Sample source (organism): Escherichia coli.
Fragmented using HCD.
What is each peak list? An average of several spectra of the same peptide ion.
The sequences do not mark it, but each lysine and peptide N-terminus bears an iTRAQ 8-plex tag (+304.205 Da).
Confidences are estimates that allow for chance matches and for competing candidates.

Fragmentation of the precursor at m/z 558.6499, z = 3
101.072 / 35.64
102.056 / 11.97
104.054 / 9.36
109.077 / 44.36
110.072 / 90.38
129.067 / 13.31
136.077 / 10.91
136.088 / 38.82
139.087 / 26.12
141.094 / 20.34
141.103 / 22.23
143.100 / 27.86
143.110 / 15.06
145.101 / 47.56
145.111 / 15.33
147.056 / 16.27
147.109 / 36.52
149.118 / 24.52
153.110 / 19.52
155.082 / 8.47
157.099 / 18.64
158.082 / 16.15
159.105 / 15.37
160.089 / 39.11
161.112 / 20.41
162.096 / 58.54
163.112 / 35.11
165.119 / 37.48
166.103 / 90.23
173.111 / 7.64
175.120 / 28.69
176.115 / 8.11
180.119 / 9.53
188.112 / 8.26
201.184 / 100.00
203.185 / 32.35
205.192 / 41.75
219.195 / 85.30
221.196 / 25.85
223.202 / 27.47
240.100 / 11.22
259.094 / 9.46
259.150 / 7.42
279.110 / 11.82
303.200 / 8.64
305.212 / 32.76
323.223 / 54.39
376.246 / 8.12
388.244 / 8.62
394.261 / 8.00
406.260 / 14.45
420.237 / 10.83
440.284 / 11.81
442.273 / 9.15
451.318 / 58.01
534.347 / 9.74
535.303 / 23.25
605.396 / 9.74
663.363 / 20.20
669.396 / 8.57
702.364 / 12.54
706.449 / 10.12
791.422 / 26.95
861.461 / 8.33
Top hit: TEQQLTAM(+15.99)K (90%)
Mods: oxidation on M8
Monoisotopic mass: 1672.9279 Da
Explained intensity: 17%
Cleavages seen: 6 of 8
Source protein: Soluble pyridine nucleotide transhydrogenase (sthA, P27306)
Position in protein: 362-370
Species: Escherichia coli
Order not shown by the fragments: L5-T6, A7-M8
Explained peaks: {"101.07": "Q immonium", "102.06": "E immonium", "104.05": "M immonium", "305.21": "tag ion", "406.26": "b1", "442.27": "y5^2+", "451.32": "y1", "535.30": "b2", "605.40": "y3-CH4SO", "663.36": "b3", "669.40": "y3", "706.45": "y4-CH4SO", "791.42": "b4"}